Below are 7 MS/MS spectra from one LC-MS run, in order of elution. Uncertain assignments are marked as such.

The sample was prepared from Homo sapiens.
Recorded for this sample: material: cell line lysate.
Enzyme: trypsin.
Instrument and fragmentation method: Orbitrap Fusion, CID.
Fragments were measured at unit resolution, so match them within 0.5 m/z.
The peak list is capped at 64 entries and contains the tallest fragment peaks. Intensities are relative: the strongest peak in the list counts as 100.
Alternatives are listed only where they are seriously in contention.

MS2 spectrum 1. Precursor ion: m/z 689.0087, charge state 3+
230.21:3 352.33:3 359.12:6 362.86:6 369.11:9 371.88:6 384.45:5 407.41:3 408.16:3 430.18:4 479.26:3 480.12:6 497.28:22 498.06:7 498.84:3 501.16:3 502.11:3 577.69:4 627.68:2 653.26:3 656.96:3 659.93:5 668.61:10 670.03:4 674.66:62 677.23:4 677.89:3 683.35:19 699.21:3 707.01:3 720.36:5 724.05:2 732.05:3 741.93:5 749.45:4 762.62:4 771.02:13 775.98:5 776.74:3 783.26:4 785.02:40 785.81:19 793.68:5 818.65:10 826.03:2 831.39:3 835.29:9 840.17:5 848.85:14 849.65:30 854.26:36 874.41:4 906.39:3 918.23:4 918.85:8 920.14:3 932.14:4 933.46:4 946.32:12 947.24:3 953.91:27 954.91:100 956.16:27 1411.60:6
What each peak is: 369.11 -> y3, 497.28 -> y4, 749.45 -> y6, 653.26 -> y14²⁺, 818.65 -> y18²⁺, 854.26 -> y19²⁺, 359.12 -> b1, 430.18 -> b2, 501.16 -> b3, 831.39 -> b7, 785.02 -> b16²⁺, 848.85 -> b17²⁺, 946.32 -> b19²⁺, 479.26 -> y4-H2O, 683.35 -> p-H2O³⁺
Top candidate: [TMT6plex]-EAAGTTAAAGTGGATEQPPR and a sodium ion in place of a proton (+21.982 Da), position not fixed by the fragments [40%] or anything else [60%]
Observed mass: 2064.004 Da

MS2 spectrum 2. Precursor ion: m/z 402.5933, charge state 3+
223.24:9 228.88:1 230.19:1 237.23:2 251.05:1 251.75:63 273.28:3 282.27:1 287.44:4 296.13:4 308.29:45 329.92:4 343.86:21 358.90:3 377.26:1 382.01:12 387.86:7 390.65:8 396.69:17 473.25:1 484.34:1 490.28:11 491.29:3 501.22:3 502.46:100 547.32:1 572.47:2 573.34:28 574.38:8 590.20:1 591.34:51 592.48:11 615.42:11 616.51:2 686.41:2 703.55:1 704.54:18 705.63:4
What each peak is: 223.24 -> y2²⁺, 502.46 -> y3, 251.75 -> y3²⁺, 615.42 -> y4, 308.29 -> y4²⁺, 358.90 -> y5²⁺, 490.28 -> b2, 591.34 -> b3, 704.54 -> b4, 573.34 -> b3-H2O, 343.86 -> b4-H2O²⁺, 396.69 -> p-H2O³⁺, 491.29 -> b2 isotope, 574.38 -> b3-H2O isotope, 592.48 -> b3 isotope, 616.51 -> y4 isotope, 705.63 -> b4 isotope
Top candidate: [TMT6plex]-FLTLGS[Dehydrated]K[TMT6plex] [90%]
Modified residues: a TMT 6/10/11-plex tag on the N-terminus, dehydration on S6 and a TMT 6/10/11-plex tag on K7; Theoretical neutral mass: 1204.7585 Da; Error: -0.4 ppm; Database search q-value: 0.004; Observed mass: 1204.758 Da

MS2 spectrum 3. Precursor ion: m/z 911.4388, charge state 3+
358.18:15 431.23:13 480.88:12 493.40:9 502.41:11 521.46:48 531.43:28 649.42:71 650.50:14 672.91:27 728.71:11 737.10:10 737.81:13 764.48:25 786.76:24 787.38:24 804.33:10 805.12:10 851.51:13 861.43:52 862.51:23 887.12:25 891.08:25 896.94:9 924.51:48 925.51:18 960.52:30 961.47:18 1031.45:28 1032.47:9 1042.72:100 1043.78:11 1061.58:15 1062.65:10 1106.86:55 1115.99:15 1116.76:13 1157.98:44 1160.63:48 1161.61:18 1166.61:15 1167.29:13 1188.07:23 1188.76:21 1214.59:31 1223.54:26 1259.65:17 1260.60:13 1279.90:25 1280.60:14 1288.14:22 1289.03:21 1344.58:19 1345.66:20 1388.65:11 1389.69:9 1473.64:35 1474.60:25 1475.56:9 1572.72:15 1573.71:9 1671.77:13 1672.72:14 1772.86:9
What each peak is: 502.41 -> y4, 649.42 -> y5, 764.48 -> y6, 924.51 -> y7, 1061.58 -> y8, 531.43 -> y8²⁺, 1344.58 -> y11, 672.91 -> y11²⁺, 1473.64 -> y12, 737.81 -> y12²⁺, 1572.72 -> y13, 851.51 -> y14²⁺, 1772.86 -> y15, 887.12 -> y15²⁺, 1106.86 -> y19²⁺, 1188.07 -> y20²⁺, 358.18 -> b1, 521.46 -> b2, 804.33 -> b4, 861.43 -> b5, 960.52 -> b6, 480.88 -> b6²⁺, 1031.45 -> b7, 1160.63 -> b8, 1259.65 -> b9, 1388.65 -> b10, 1671.77 -> b13, 1042.72 -> b16²⁺, 1115.99 -> b17²⁺, 1166.61 -> b18²⁺, 1223.54 -> b19²⁺, 1279.90 -> b20²⁺, 493.40 -> a2, 1157.98 -> b18-H2O²⁺ or b18-NH3²⁺, 650.50 -> y5 isotope, 862.51 -> b5 isotope, 925.51 -> y7 isotope, 961.47 -> b6 isotope, 1032.47 -> b7 isotope, 1062.65 -> y8 isotope, 1161.61 -> b8 isotope, 1260.60 -> b9 isotope, 1345.66 -> y11 isotope, 1389.69 -> b10 isotope, 1474.60 -> y12 isotope, 1573.71 -> y13 isotope, 1672.72 -> b13 isotope
Top candidate: [TMT6plex]-QYPWGVAEVEN[Ammonia-loss]GEHC[Carbamidomethyl]DFTILR [70%] or anything else [30%]
Observed mass: 2731.295 Da

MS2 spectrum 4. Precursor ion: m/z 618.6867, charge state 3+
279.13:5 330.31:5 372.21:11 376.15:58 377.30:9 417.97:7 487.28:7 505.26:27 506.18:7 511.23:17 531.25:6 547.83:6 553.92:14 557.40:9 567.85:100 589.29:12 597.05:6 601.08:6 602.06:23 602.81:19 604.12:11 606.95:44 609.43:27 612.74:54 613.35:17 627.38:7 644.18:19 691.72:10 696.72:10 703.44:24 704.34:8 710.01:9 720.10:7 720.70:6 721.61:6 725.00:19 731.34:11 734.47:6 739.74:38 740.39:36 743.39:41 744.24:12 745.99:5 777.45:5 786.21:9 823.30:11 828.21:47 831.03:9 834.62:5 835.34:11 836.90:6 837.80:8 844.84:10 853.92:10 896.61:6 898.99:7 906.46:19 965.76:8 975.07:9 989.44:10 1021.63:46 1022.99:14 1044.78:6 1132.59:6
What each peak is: 376.15 -> y1, 505.26 -> y2, 531.25 -> b3, 743.39 -> b5, 906.46 -> b6, 1021.63 -> b7, 511.23 -> b7²⁺, 567.85 -> b8²⁺, 739.74 -> b11²⁺, 487.28 -> y2-H2O, 609.43 -> b9-H2O²⁺, 372.21 -> a2, 612.74 -> p-H2O³⁺, 377.30 -> y1 isotope, 506.18 -> y2 isotope, 744.24 -> b5 isotope
Top candidate: [TMT6plex]-GIMLVYDITNEK[TMT6plex] [99%]
Modified residues: a TMT 6/10/11-plex tag on the N-terminus and a TMT 6/10/11-plex tag on K12; Theoretical neutral mass: 1853.0374 Da; Error: +0.5 ppm; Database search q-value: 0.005; Observed mass: 1853.038 Da

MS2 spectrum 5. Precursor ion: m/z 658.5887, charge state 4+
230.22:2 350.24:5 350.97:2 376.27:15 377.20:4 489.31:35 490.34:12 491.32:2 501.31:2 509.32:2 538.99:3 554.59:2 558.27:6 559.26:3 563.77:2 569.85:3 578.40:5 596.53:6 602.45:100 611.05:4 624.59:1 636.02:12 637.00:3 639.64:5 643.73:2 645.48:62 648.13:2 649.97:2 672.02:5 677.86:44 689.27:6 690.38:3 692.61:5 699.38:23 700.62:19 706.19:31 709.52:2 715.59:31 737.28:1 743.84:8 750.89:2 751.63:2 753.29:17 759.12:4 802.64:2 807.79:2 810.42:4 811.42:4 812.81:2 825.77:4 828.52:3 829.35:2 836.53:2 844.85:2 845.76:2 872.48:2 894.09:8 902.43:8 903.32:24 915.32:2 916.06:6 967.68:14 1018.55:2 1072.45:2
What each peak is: 376.27 -> y1, 489.31 -> y2, 602.45 -> y3, 699.38 -> y4, 350.24 -> y4²⁺, 828.52 -> y5, 558.27 -> b3, 689.27 -> b4, 902.43 -> b13²⁺, 810.42 -> y5-H2O, 377.20 -> y1 isotope, 490.34 -> y2 isotope, 559.26 -> b3 isotope, 690.38 -> b4 isotope
Top candidate: [TMT6plex]-NVDMLSELVQEYDEPILK[TMT6plex], carrying a calcium ion in place of two protons (+37.947 Da) at an undetermined site [90%]
From protein: Nucleosome assembly protein 1-like 4 (NAP1L4, Q99733); Residues: 169-186; Observed mass: 2630.326 Da

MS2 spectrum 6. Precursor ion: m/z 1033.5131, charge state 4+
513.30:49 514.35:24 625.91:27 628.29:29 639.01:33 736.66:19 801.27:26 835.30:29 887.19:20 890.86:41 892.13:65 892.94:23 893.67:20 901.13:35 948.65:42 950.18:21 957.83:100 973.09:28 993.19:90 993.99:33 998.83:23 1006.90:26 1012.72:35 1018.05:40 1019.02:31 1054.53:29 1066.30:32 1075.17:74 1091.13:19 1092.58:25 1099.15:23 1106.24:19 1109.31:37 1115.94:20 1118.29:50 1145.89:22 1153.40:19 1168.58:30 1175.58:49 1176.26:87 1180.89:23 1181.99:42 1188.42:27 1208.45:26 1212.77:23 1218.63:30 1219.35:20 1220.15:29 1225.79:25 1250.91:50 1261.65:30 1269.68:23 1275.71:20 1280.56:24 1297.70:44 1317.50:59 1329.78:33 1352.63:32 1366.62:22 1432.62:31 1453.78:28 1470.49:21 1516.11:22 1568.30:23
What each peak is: 513.30 -> y4, 628.29 -> y5, 1054.53 -> y9, 1153.40 -> y10, 1250.91 -> y11, 1109.31 -> y19²⁺, 1432.62 -> y25²⁺, 1453.78 -> b11, 801.27 -> b12²⁺, 901.13 -> b14²⁺, 957.83 -> b15²⁺, 993.19 -> b16²⁺, 1118.29 -> b18²⁺, 1175.58 -> b19²⁺, 1317.50 -> b21²⁺
Top candidate: [TMT6plex]-NLAHTEMLQDAFSLLAYSDPWSC[Carbamidomethyl]PVGQQLDPIQR with an M+1 precursor [55%] or [TMT6plex]-N[Deamidated]LAHTEMLQDAFSLLAYSDPWSC[Carbamidomethyl]PVGQQLDPIQR [30%] or anything else [15%]
From protein: Ran-binding protein 10 (RANBP10, Q6VN20); Residues: 532-565; Observed mass: 4130.023 Da (M+1 peak)

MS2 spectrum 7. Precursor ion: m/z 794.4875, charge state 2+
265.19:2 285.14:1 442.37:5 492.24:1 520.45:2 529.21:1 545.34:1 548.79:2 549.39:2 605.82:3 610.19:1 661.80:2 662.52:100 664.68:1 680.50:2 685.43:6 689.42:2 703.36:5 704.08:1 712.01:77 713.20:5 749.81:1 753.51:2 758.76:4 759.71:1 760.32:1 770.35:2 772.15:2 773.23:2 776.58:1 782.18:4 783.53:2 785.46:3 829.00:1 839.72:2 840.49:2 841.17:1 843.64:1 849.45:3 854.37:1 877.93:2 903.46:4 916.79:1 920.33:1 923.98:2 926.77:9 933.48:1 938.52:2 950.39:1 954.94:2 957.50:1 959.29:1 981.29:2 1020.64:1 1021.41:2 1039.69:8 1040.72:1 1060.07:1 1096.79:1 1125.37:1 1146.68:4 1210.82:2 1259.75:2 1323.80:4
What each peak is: 265.19 -> y2, 662.52 -> y6, 903.46 -> y8, 1146.68 -> y11, 1259.75 -> y12, 442.37 -> b2, 685.43 -> b5, 926.77 -> b7, 1039.69 -> b8, 1323.80 -> b11, 785.46 -> p-H2O²⁺, 1040.72 -> b8 isotope
Top candidate: [TMT6plex]-VISGVLQLGNIVF [99%]
Modified residues: a TMT 6/10/11-plex tag on the N-terminus; Theoretical neutral mass: 1586.9599 Da; Error: +0.4 ppm; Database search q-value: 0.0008; From protein: Myosin-9 (MYH9, P35579); Residues: 342-354; Observed mass: 1586.960 Da